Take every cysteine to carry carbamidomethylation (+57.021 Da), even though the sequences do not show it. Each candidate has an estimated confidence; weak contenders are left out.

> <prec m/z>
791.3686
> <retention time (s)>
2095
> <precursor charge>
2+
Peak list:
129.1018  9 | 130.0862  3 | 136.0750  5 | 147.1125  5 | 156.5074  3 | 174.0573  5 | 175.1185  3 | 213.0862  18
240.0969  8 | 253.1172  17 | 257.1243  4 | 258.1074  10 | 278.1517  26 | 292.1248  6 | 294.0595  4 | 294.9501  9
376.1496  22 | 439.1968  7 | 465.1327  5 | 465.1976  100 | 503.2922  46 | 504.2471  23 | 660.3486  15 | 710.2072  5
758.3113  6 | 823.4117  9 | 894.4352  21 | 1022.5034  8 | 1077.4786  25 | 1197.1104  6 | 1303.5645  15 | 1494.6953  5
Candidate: [Carbamyl]-MEQQQAYRPEMK
How sure: 90%
Chemical formula: C65H104N20O22S2; Calculated monoisotopic mass: 1580.7075 Da; Intensity explained: 22%; Source protein: Heterogeneous nuclear ribonucleoprotein U-like protein 1 (HNRNPUL1, Q9BUJ2); Residues: 131-142; Taxon: Homo sapiens; Stretches of unproven order: M1-Q4, Q5-A6, P9-E10
Matched peaks: 129.10 y1-H2O, 130.09 y1-NH3, 136.08 immonium Y, 147.11 y1, 278.15 y2, 504.25 y4, 660.35 y5, 823.41 y6, 1022.50 y8

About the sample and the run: The analysed material came from Homo sapiens. The method of fragmentation was HCD.